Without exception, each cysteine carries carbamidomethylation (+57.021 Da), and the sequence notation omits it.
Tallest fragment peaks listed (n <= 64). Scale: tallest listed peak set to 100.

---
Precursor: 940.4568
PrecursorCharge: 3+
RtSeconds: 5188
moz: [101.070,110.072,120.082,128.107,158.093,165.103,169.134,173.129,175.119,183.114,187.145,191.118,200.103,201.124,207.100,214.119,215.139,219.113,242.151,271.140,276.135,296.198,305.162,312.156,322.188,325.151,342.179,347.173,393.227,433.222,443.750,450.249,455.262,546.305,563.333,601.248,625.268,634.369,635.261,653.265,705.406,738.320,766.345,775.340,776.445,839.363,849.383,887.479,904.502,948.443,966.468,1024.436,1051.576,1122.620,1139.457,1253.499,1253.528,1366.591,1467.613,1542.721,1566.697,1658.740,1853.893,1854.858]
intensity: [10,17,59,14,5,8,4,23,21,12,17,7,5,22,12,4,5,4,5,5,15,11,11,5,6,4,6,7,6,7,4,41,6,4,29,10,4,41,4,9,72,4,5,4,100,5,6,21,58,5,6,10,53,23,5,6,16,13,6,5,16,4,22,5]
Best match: ITINDGQSHPVDSSDMAFQAAAIGAFR (prob. 0.99)
Elemental formula: C121H187N35O41S
Precursor error: +5.0 ppm
Intensity explained: 76%
Neutral mass: 2818.349 Da
Order not fixed by the main ion series: I1-T2, I3-H9, P10-D15
Marked peaks:
m/z 101.07: imm Q
m/z 110.07: imm H
m/z 120.08: imm F
m/z 158.09: y1-NH3
m/z 175.12: y1
m/z 187.15: a2
m/z 191.12: int. AF-CO
m/z 200.10: int. QA
m/z 214.12: int. AAA
m/z 215.14: b2
m/z 219.11: int. AF
m/z 242.15: int. AIG
m/z 271.14: int. QAA
m/z 276.14: int. FQ
m/z 305.16: y2-NH3
m/z 312.16: int. PVD
m/z 322.19: y2
m/z 342.18: int. QAAA
m/z 347.17: int. AFQ
m/z 393.23: y3
m/z 433.22: y4-NH3
m/z 450.25: y4
m/z 546.31: y5-NH3
m/z 563.33: y5
m/z 601.25: int. PVDSSD
m/z 634.37: y6
m/z 705.41: y7
m/z 775.34: b15-NH3(2+)
m/z 776.45: y8
m/z 849.38: b16(2+)
m/z 887.48: y9-NH3
m/z 904.50: y9
m/z 966.47: b9
m/z 1051.58: y10
m/z 1122.62: y11
m/z 1566.70: b15
m/z 1853.89: y18

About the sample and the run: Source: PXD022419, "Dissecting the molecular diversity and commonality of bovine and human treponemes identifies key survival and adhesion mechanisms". The sample: organism: Treponema sp. T19; material: cell pellet. Proteolytic enzyme: trypsin. The instrument used was Q Exactive.